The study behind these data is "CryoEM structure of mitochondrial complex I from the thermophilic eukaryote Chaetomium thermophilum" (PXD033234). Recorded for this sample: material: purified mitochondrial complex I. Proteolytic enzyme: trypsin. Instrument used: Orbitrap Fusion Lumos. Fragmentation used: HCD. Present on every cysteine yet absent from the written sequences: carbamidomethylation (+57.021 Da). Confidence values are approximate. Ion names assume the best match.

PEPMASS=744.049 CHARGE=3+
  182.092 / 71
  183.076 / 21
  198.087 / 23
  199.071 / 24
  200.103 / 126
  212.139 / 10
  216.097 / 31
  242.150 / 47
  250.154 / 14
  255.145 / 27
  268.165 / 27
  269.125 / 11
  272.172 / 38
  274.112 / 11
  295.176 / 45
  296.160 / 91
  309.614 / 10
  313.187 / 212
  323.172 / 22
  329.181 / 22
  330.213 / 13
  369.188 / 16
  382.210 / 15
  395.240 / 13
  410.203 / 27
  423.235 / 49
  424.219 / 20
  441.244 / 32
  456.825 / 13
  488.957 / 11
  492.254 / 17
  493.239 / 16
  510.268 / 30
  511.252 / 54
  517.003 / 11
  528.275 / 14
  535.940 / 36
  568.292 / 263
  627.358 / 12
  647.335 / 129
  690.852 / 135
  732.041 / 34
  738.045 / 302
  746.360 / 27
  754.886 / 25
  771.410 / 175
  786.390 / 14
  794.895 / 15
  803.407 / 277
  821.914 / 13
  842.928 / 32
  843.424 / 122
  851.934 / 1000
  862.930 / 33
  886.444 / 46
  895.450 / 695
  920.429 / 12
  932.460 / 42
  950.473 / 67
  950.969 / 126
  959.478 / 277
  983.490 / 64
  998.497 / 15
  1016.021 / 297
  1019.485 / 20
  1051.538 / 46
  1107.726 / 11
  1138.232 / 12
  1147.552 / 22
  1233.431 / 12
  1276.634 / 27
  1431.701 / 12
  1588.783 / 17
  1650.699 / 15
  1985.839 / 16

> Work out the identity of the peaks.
[(272.172, "y2 +PR"), (627.358, "y6"), (771.410, "y8 +GS"), (886.444, "y9 +N[Deamidated]"), (983.490, "y10 +P"), (492.254, "y10++"), (647.335, "y13++ +PGR"), (690.852, "y14++ +S"), (754.886, "y15++ +Q"), (803.407, "y16++ +P"), (851.934, "y17++ +P"), (895.450, "y18++ +S"), (959.478, "y19++ +Q"), (1016.021, "y20++ +L"), (1051.538, "y21++ +A"), (200.103, "b2 +QA"), (313.187, "b3 +L"), (441.244, "b4 +Q"), (528.275, "b5 +S"), (255.145, "y2-NH3"), (369.188, "y3-NH3"), (1276.634, "y13-NH3"), (1588.783, "y16-NH3"), (794.895, "y16-NH3++"), (842.928, "y17-H2O++"), (843.424, "y17-NH3++"), (950.473, "y19-H2O++"), (950.969, "y19-NH3++"), (182.092, "b2-H2O"), (183.076, "b2-NH3"), (295.176, "b3-H2O"), (296.160, "b3-NH3"), (423.235, "b4-H2O"), (424.219, "b4-NH3"), (510.268, "b5-H2O"), (511.252, "b5-NH3"), (738.045, "precursor-H2O+++"), (198.087, "int. QS-H2O"), (216.097, "int. QS"), (242.150, "int. LQ"), (323.172, "int. PPQ"), (329.181, "int. LQS"), (410.203, "int. QSPP")]

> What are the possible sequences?
QALQSPPQSPGRPN[Deamidated]GSGLANPR [0.99]

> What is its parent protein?
non-specific serine/threonine protein kinase (CTHT_0045140, G0S9A6, Chaetomium thermophilum), residues 346 to 367.